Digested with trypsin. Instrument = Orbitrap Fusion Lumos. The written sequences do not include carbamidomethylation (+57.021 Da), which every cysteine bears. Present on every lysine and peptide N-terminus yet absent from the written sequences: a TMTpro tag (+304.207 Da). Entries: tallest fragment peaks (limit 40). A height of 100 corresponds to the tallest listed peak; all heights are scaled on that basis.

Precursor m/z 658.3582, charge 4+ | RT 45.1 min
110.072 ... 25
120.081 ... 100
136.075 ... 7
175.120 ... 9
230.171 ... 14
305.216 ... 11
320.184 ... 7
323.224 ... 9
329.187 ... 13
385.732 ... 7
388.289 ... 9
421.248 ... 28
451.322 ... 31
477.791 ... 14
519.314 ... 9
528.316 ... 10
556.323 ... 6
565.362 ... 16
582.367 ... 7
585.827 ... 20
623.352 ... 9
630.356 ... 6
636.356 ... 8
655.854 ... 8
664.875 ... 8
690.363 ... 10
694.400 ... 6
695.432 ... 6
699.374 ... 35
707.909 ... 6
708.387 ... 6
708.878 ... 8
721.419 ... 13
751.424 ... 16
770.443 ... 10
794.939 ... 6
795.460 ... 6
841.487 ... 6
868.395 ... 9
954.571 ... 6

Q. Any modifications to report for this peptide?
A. No modifications to list.

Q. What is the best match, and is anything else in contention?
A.
1. NHTLALTDTGSVFAFGENK, 0.99

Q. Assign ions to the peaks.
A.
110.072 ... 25 Imm-H
120.081 ... 100 Imm-F
136.075 ... 7 unassigned
175.120 ... 9 unassigned
230.171 ... 14 unassigned
305.216 ... 11 tag ion
320.184 ... 7 b3-18(2+)
323.224 ... 9 unassigned
329.187 ... 13 b3(2+)
385.732 ... 7 b4(2+)
388.289 ... 9 unassigned
421.248 ... 28 b5(2+)
451.322 ... 31 y1
477.791 ... 14 b6(2+)
519.314 ... 9 b7-18(2+)
528.316 ... 10 b7(2+)
556.323 ... 6 b2
565.362 ... 16 y2
582.367 ... 7 unassigned
585.827 ... 20 b8(2+)
623.352 ... 9 unassigned
630.356 ... 6 unassigned
636.356 ... 8 b9(2+)
655.854 ... 8 b10-18(2+)
664.875 ... 8 b10(2+)
690.363 ... 10 unassigned
694.400 ... 6 y3
695.432 ... 6 unassigned
699.374 ... 35 b11-18(2+)
707.909 ... 6 unassigned
708.387 ... 6 b11(2+)
708.878 ... 8 unassigned
721.419 ... 13 unassigned
751.424 ... 16 y4
770.443 ... 10 b4
794.939 ... 6 unassigned
795.460 ... 6 unassigned
841.487 ... 6 b5
868.395 ... 9 unassigned
954.571 ... 6 b6

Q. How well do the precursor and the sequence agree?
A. We calculate m/z 658.3572, so the error is +1.5 ppm.

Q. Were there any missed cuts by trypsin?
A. Missed sites: 0.

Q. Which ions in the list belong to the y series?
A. y1, y2, y3 and y4.

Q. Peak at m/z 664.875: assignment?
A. The peak at m/z 664.875 comes from b10(2+), that is, the first 10 residues (NHTLALTDTG), charge 2+.